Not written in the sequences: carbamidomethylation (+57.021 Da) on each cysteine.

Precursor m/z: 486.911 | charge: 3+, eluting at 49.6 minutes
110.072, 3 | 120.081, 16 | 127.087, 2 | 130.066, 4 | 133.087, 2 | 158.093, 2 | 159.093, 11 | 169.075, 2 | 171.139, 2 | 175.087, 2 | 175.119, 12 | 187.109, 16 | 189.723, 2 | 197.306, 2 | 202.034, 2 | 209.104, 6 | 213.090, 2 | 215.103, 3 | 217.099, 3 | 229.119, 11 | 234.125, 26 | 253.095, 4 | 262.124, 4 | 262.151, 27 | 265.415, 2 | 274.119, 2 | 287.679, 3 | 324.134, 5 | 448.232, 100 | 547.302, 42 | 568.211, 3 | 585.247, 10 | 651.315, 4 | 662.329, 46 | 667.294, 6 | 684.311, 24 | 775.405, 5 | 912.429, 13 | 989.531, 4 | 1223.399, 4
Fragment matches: 175.119 = y_1 | 262.151 = y_2 | 448.232 = y_3 | 547.302 = y_4 | 662.329 = y_5 | 775.405 = y_6 | 585.247 = b_5 | 684.311 = b_6 | 912.429 = b_8 | 158.093 = y_1-NH3 | 568.211 = b_5-NH3 | 667.294 = b_6-NH3 | 234.125 = a_2 | 187.109 = internal-DV-CO | 209.104 = internal-AH | 215.103 = internal-DV | 229.119 = internal-LD | 253.095 = internal-HD | 274.119 = internal-WS | 324.134 = internal-AHD | 110.072 = H immonium | 120.081 = F immonium | 159.093 = W immonium
Candidates, best first:
1. NFAHDVLDVWSR, probability 99%
Formula: C66H95N19O19
Matched intensity: 89%
Bonds covered: 7 of 11
From protein: Acyl-coenzyme A synthetase ACSM5, mitochondrial (ACSM5, Q6NUN0)
Precursor neutral mass: 1457.711 Da

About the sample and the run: Source species: Homo sapiens. The peptide ions were fragmented by HCD.